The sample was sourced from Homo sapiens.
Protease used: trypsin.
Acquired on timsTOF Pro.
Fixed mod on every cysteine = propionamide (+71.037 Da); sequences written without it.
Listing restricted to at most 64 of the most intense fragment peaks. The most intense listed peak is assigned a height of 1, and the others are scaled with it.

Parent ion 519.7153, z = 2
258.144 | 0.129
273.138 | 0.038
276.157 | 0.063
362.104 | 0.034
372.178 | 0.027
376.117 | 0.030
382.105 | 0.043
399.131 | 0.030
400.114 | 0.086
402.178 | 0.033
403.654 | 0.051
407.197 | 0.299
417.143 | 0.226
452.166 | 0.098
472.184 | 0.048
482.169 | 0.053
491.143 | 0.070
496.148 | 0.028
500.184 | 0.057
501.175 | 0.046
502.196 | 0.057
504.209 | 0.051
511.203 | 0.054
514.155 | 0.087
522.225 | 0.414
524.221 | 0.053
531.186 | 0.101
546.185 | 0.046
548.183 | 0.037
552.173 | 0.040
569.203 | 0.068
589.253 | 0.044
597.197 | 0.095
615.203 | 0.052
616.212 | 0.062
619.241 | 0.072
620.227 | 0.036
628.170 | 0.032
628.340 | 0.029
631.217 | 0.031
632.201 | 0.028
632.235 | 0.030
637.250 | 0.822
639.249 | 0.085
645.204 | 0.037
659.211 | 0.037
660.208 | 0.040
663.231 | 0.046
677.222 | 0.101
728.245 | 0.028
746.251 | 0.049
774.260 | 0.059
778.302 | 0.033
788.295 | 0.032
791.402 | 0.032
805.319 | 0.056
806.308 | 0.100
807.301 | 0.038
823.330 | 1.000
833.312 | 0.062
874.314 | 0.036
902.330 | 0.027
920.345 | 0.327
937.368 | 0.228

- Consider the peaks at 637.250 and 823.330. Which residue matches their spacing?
  Observed 186.080, residue mass 186.079, matched to tryptophan (W).

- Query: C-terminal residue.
  K = lysine.

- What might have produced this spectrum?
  {"TNWDDMEK": "99%"}

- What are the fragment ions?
  823.330,y6
637.250,y5
522.225,y4
920.345,y7-NH3
407.197,y3
937.368,y7
417.143,internal WDD
258.144,y2-H2O
531.186,internal NWDD
806.308,y6-NH3
619.241,y5-H2O
491.143,internal DDME
276.157,y2
500.184,b4-NH3
805.319,y6-H2O
511.203,precursor-NH3++
615.203,b5-NH3
403.654,y6-NH3++
504.209,y4-H2O
746.251,b6-NH3
548.183,internal WDDM
874.314,b7-H2O
620.227,y5-NH3
362.104,internal DDM
402.178,b3
376.117,internal DME
632.235,b5

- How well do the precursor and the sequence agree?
  The calculated m/z is 519.7135, so the error is +3.5 ppm.

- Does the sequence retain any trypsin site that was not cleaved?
  No site was missed.